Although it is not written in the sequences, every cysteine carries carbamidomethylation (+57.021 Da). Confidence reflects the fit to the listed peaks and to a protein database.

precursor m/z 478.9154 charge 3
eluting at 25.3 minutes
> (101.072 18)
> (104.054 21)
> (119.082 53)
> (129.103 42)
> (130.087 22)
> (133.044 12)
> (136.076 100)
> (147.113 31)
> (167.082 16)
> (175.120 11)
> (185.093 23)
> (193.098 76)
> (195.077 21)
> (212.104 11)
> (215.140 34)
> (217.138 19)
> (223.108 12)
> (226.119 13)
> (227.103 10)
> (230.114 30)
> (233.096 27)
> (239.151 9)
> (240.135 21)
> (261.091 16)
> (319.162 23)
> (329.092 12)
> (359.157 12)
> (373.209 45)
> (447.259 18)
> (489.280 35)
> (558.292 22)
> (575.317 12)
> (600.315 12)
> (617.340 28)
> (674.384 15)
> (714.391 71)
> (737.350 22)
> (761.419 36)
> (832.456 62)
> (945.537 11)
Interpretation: TQEMIASVQKGDK (prob. 99%)
Formula: C59H103N17O22S; Error: +4.1 ppm; Share of listed intensity explained: 36%; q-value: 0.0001; From protein: Sec translocon accessory complex subunit YajC (HMPREF9195_00362, A0AA87NVK5); Location: 44-56; Residues whose order the peaks leave open: T1-Q2, G11-D12
Explained peaks: 832.456 (y8+) | 129.103 (y1-H2O+) | 761.419 (y7+) | 147.113 (y1+) | 230.114 (b2+) | 319.162 (y3+) | 558.292 (y5-NH3+) | 130.087 (y1-NH3+) | 104.054 (imm M) | 101.072 (imm Q) | 447.259 (y4+) | 674.384 (y6+) | 575.317 (y5+) | 359.157 (b3+) | 945.537 (y9+) | 212.104 (b2-H2O+)

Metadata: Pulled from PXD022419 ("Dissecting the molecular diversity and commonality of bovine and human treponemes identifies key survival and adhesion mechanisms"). Conditions of this sample: organism: Treponema sp. T19; material: cell pellet. Protein cleavage by trypsin. Mass spectrometer used: Q Exactive.